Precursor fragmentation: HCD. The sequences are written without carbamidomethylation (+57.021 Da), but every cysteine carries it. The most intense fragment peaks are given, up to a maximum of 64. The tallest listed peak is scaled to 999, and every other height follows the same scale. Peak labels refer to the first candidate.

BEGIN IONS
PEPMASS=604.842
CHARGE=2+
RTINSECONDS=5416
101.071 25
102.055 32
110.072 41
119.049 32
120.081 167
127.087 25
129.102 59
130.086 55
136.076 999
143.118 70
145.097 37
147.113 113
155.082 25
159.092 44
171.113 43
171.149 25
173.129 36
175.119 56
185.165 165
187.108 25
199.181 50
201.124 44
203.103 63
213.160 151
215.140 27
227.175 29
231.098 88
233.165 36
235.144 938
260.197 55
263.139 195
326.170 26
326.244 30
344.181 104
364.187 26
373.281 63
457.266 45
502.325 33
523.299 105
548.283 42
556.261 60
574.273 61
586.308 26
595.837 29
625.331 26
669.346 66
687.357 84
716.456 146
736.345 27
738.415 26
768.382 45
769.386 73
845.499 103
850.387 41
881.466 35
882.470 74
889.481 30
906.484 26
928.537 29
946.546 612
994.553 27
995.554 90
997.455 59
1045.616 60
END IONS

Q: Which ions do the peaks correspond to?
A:
147.113 y1 +K
260.197 y2 +I
373.281 y3 +L
502.325 y4 +E
716.456 y6 +LT
845.499 y7 +E
946.546 y8 +T
1045.616 y9 +V
263.139 b2 +YV
364.187 b3 +T
129.102 y1-H2O
130.086 y1-NH3
928.537 y8-H2O
235.144 a2
595.837 precursor-H2O(2+)
173.129 int VT-CO
199.181 int LI-CO
201.124 int VT
203.103 int TE-CO
215.140 int LT
227.175 int LI
231.098 int TE
326.170 int TEL-H2O
344.181 int TEL
457.266 int LTEL
102.055 immonium E
136.076 immonium Y

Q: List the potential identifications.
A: YVTELTELIK
Reliability: 99%
Also possible: none

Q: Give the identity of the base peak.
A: The ion observed at m/z 136.076 is immonium Y. It represents the immonium ion of tyrosine.